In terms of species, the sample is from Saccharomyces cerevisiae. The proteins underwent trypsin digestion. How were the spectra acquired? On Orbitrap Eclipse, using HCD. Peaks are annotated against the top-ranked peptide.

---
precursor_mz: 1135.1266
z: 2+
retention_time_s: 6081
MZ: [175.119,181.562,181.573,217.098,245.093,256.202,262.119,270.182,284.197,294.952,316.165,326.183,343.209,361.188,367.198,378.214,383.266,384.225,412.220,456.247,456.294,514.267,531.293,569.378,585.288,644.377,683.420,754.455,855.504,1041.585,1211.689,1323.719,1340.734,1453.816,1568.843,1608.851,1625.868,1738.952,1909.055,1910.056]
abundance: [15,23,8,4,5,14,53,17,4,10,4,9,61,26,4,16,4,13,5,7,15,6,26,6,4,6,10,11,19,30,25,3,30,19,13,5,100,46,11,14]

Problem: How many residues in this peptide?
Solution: Peptide length = 19 residues.

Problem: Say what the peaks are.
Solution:
* 1625.868 = y14
* 343.209 = y3
* 262.119 = b2
* 1738.952 = y15
* 1041.585 = y9
* 1340.734 = y11
* 361.188 = b3
* 531.293 = b4
* 1211.689 = y10
* 1453.816 = y12
* 855.504 = y8
* 270.182 = int. VK(+42.01)
* 456.294 = y4
* 175.119 = y1
* 1910.056 = y16 M+1
* 256.202 = int. K(+42.01)I-CO
* 1568.843 = y13
* 384.225 = int. NVK(+42.01)
* 754.455 = y7
* 1909.055 = y16
* 683.420 = y6
* 326.183 = y3-NH3
* 456.247 = int. K(+42.01)IGD
* 644.377 = b5
* 569.378 = y5
* 514.267 = b4-NH3
* 1608.851 = y14-NH3
* 245.093 = b2-NH3
* 284.197 = int. K(+42.01)I
* 383.266 = int. VK(+42.01)I

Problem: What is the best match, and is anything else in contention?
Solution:
* FNVK(+42.01)IGDIEK(+42.01)WTANLLPAR - 90%